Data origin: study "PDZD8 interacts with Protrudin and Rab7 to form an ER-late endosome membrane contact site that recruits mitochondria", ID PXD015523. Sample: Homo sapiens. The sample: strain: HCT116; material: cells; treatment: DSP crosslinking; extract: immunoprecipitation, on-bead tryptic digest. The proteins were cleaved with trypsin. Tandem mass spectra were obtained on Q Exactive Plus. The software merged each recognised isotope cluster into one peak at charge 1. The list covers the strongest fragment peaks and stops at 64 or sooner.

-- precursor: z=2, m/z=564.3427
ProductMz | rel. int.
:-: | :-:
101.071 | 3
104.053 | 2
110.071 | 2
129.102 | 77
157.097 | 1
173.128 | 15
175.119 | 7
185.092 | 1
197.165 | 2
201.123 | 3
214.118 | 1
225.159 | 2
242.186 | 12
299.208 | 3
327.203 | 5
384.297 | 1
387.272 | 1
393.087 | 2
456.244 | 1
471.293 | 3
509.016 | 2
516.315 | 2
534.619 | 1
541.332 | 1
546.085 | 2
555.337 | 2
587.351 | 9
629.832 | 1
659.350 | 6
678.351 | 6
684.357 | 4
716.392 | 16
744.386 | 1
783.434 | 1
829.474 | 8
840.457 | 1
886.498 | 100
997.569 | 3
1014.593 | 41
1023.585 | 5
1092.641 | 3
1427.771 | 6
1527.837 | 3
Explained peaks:
y1 +R: 175.12
y3 +VL: 387.27
y4 +E: 516.32
y5 +A: 587.35
y6 +E: 716.39
y7 +L: 829.47
y8 +G: 886.50
y9 +K: 1014.59
b2 +LK: 242.19
b3 +G: 299.21
b5 +LE: 541.33
y9-NH3: 997.57
b2-NH3: 225.16
precursor-H2O^2: 555.34
Rank 1: LKGLEAEVLR
Reliability: 99%
Other possibilities: -
Calculated mass: 1126.6710 Da | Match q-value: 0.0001 | Protein: Myosin-14 (MYH14, Q7Z406) | Residues the ladder does not order: V8-L9